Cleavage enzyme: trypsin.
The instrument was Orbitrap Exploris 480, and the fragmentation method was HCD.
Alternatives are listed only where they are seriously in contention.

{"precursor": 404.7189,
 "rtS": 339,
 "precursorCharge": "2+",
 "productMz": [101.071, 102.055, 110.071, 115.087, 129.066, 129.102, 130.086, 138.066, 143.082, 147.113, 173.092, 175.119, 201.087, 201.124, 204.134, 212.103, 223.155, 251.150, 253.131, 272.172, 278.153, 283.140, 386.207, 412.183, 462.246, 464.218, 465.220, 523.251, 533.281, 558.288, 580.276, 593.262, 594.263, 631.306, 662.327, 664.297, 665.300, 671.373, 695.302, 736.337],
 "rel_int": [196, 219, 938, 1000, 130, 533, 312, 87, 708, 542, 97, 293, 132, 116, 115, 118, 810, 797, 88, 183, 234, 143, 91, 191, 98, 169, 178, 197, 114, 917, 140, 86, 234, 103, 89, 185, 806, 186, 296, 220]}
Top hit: HLPNAEK
Reliability: very high
Close rivals: n/a
Elemental formula: C35H57N11O11 | Monoisotopic mass: 807.4239 Da | Precursor error: -0.8 ppm | Share of listed intensity explained: 49%
Fragment assignments: y1 at 147.113, y5 at 558.288, y6 at 671.373, b2 at 251.150, b4 at 462.246, b5 at 533.281, b6 at 662.327, y1-H2O at 129.102, y1-NH3 at 130.086, a2 at 223.155, internal PNA at 283.140, internal PNAE at 412.183, Imm-E at 102.055, Imm-H at 110.071